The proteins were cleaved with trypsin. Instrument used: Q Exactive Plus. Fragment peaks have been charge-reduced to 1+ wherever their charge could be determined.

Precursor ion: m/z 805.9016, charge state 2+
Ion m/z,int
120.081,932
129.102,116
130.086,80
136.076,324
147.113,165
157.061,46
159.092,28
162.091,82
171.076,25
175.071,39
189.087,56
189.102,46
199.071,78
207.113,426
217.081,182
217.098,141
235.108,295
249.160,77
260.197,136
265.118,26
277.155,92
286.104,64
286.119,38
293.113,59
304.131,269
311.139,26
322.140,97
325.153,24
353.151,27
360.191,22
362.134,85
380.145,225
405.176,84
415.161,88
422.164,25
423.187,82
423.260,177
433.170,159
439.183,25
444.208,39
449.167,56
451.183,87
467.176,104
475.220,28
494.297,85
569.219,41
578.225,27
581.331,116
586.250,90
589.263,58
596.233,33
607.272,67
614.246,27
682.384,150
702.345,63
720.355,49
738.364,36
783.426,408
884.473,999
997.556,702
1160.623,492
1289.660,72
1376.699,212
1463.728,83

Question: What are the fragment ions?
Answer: 120.081: immonium F | 129.102: y1-18 | 130.086: y1-17 | 136.076: immonium Y | 147.113: y1 | 157.061: SS-18 internal | 171.076: TS-18 internal | 175.071: SS internal | 189.087: TS internal | 199.071: SE-18 internal | 207.113: a2 | 217.081: SE internal | 217.098: b2-18 | 235.108: b2 | 249.160: YL-28 internal | 260.197: y2 | 265.118: EY-28 internal | 277.155: YL internal | 293.113: EY internal | 304.131: b3-18 | 322.140: b3 | 362.134: SEY-18 internal | 380.145: SEY internal | 423.187: a4 | 423.260: y3 | 433.170: b4-18 | 451.183: b4 | 467.176: SSEY internal | 494.297: y4 | 581.331: y5 | 586.250: a5 | 596.233: b5-18 | 614.246: b5 | 682.384: y6 | 783.426: y7 | 884.473: y8 | 997.556: y9 | 1160.623: y10 | 1289.660: y11 | 1376.699: y12 | 1463.728: y13

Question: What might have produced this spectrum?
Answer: FSSEYLTTTSAYIK
Probability: 99%

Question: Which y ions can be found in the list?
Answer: y1, y2, y3, y4, y5, y6, y7, y8, y9, y10, y11, y12 and y13.

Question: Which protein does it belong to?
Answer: ATP phosphoribosyltransferase (hisG, A0A060HMB2), residues 126 to 139.